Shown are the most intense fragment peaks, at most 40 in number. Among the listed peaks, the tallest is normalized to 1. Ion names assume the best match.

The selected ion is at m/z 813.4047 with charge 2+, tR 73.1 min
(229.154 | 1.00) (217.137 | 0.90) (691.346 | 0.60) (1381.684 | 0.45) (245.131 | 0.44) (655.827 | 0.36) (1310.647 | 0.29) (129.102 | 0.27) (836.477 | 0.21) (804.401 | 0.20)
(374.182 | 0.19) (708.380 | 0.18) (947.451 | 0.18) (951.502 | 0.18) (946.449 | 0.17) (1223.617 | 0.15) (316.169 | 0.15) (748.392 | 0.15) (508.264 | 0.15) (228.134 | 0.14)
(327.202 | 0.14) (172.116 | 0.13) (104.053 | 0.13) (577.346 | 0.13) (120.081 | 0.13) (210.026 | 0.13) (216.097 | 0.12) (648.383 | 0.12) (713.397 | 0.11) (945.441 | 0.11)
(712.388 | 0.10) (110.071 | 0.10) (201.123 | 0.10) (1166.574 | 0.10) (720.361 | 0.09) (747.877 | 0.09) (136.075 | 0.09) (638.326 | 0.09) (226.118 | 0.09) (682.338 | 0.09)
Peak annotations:
  217.14 a_2
  691.35 y_12^2
  1381.68 y_12
  245.13 b_2
  655.83 y_11^2
  1310.65 y_11
  836.48 y_6
  804.40 p-H2O^2
  708.38 y_5
  951.50 y_7
  1223.62 y_10
  316.17 b_3
  508.26 y_3
  104.05 imm. M
  120.08 imm. F
  216.10 internal SQ
  201.12 internal TV
  682.34 y_12-H2O^2
Potential peptides:
- MIASGSQDKTVRFW - 0.99
Modifications: none
Precursor mass error: -5.1 ppm
Matched intensity: 57%
Bonds covered: 7 of 13
Source protein: WD repeat-containing protein 47 (WDR47, O94967)
Position in protein: 768-781
Measured neutral mass: 1624.795 Da

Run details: The material is from Homo sapiens. Conditions of this sample: material: prefrontal cortex, sarkosyl-insoluble filament extract; clinical group: FTLD-TDP type C; extract: sarkosyl-insoluble, chymotrypsin digest; fraction: 2. Proteins were proteolysed with chymotrypsin. Spectra from Q Exactive Plus, fragmentation method HCD.